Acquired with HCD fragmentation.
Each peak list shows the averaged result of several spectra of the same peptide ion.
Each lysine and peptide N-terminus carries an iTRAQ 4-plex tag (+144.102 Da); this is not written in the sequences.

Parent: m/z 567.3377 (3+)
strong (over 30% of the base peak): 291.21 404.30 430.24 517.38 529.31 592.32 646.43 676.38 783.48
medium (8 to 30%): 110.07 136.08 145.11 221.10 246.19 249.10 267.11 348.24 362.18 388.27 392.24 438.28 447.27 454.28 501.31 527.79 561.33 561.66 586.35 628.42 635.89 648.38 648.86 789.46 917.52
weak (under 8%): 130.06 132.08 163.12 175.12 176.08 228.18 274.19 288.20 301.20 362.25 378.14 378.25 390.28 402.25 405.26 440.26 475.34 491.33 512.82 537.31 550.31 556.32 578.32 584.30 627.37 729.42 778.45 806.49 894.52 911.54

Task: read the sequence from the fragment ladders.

The precursor m/z of 567.3377 at charge 3+ translates to a neutral mass of 1698.991 Da.

y ladder, starting at 19.018 for water plus a proton, read from the C-terminus:
y1 291.21: +272.19 = K(+144.10)
y2 404.30: +113.09 = L/I
y3 517.38: +113.08 = L/I
y4 646.43: +129.05 = E
y5 783.48: +137.05 = H
y6 911.54: +128.06 = Q
Last y -> MH+ (whole peptide): 788.46 = a gap, left open

Reading from the N-terminal end, the b series starts at a proton (1.007):
b ion 430.24: +429.23 = tentatively E + R, or V + W, after taking off the terminal +144.10, order unknown
b ion 529.31: +99.07 = V
b ion 676.38: +147.07 = F
b ion 789.46: +113.08 = L/I
b ion 917.52: +128.06 = Q

That gives <gap 429.23>VFLQHELLK; these steps do not settle the rest. Mass does not tell L from I, so L stands for either.

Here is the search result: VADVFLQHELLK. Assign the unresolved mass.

429.23 = (itraq4)-VAD (calculated 429.235)
The peptide's calculated mass is 1698.991 Da.

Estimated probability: 99%
Annotation: immonium H (110.07), intact tag (145.11), int(HE-H2O) (249.10), int(HE) (267.11), y1-NH3+ (274.19), y1+ (291.21), y5++ (392.24), a3+ (402.25), y2+ (404.30), b3+ (430.24), y6-H2O++ (447.27), a4+ (501.31), y7++ (512.82), y3+ (517.38), b8++ (527.79), b4+ (529.31), precursor-H2O+++ (561.33), precursor-NH3+++ (561.66), y8++ (586.35), b9++ (592.32), y9-NH3++ (627.37), y4-H2O+ (628.42), y9++ (635.89), y4+ (646.43), a5+ (648.38), b10++ (648.86), b5+ (676.38), y5+ (783.48), b6+ (789.46), y6-NH3+ (894.52), y6+ (911.54), b7+ (917.52)